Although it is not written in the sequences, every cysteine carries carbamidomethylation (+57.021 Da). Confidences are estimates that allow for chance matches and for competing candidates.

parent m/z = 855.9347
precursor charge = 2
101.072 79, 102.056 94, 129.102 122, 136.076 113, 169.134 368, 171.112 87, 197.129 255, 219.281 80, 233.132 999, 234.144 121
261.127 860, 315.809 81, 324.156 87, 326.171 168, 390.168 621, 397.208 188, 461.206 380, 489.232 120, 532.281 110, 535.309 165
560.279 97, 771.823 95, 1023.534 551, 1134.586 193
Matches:
1) M[+15.9949]LEAVQPYIDTSISK: 0.99
Modified residues: oxidation on M1 | Chemical formula: C75H123N17O26S | Monoisotopic mass: 1709.8546 Da | Backbone bonds with an ion: 7 of 14 | Measured neutral mass: 1709.855 Da
Identified fragments: 101.072 is imm. Q; 102.056 is imm. E; 129.102 is y1-H2O; 136.076 is imm. Y; 171.112 is internal-AV; 197.129 is b2-CH4SO; 233.132 is a2; 234.144 is y2; 261.127 is b2; 326.171 is b3-CH4SO; 390.168 is b3; 397.208 is b4-CH4SO; 461.206 is b4; 489.232 is internal-PYID; 532.281 is a5; 535.309 is y5; 560.279 is b5; 1023.534 is y9

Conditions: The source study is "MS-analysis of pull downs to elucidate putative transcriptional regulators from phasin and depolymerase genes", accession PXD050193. Taxon: Cupriavidus necator H16. Recorded for this sample: strain: Re2058/pCB113 (derived from H16); material: promoter pull-down eluate from crude protein extract; medium: mineral salts medium with canola oil and urea; treatment: promoter DNA pull-down. Protease used: trypsin. These spectra were measured on Q Exactive HF. Processing: isotope clusters collapsed and converted to charge 1; other peaks left as measured.